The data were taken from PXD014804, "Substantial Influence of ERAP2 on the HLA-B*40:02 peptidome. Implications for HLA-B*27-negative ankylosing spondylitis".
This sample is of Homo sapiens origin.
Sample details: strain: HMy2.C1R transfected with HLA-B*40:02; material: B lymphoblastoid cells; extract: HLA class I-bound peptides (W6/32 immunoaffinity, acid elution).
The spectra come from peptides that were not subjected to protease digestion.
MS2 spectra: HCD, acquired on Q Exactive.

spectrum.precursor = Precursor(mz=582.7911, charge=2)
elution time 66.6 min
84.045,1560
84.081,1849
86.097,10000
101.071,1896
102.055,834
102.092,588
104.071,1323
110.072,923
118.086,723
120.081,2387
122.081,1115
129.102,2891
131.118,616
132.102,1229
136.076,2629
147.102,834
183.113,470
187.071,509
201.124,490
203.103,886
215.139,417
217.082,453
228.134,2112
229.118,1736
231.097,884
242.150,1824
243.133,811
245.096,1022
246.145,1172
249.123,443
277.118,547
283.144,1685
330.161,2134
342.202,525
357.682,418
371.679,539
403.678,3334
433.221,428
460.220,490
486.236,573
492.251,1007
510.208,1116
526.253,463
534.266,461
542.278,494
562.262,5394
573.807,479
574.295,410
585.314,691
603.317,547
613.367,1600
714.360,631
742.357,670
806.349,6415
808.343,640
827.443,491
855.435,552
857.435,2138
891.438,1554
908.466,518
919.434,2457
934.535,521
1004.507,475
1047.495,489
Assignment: REFEPM[Oxidation]LQV
Estimated confidence: very high, 99%
Next best: n/a
Precursor mass error: +2.7 ppm; Matched intensity: 60%; Bond coverage: 6 of 8; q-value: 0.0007; From protein: DNA polymerase theta (POLQ, O75417); Position in protein: 311-319; Neutral mass: 1163.568 Da; Residues whose order the peaks leave open: R1-F3
Ion assignments:
84.045,1560 imm. E-H2O
84.081,1849 unknown
86.097,10000 imm. L/I
101.071,1896 imm. Q
102.055,834 imm. E
102.092,588 unknown
104.071,1323 unknown
110.072,923 unknown
118.086,723 y1
120.081,2387 imm. F
122.081,1115 unknown
129.102,2891 unknown
131.118,616 unknown
132.102,1229 unknown
136.076,2629 unknown
147.102,834 unknown
183.113,470 unknown
187.071,509 unknown
201.124,490 unknown
203.103,886 unknown
215.139,417 unknown
217.082,453 unknown
228.134,2112 y2-H2O
229.118,1736 y2-NH3
231.097,884 unknown
242.150,1824 internal LQ
243.133,811 unknown
245.096,1022 internal PM[Oxidation]
246.145,1172 y2
249.123,443 internal EF-CO
277.118,547 internal EF
283.144,1685 unknown
330.161,2134 b5++
342.202,525 y3-NH3
357.682,418 unknown
371.679,539 unknown
403.678,3334 b6++
433.221,428 b3
460.220,490 b7++
486.236,573 internal PM[Oxidation]LQ
492.251,1007 unknown
510.208,1116 unknown
526.253,463 unknown
534.266,461 a4
542.278,494 unknown
562.262,5394 b4
573.807,479 unknown
574.295,410 unknown
585.314,691 unknown
603.317,547 y5
613.367,1600 unknown
714.360,631 unknown
742.357,670 unknown
806.349,6415 b6
808.343,640 unknown
827.443,491 unknown
855.435,552 b7-CH4SO
857.435,2138 unknown
891.438,1554 a7
908.466,518 unknown
919.434,2457 b7
934.535,521 unknown
1004.507,475 unknown
1047.495,489 b8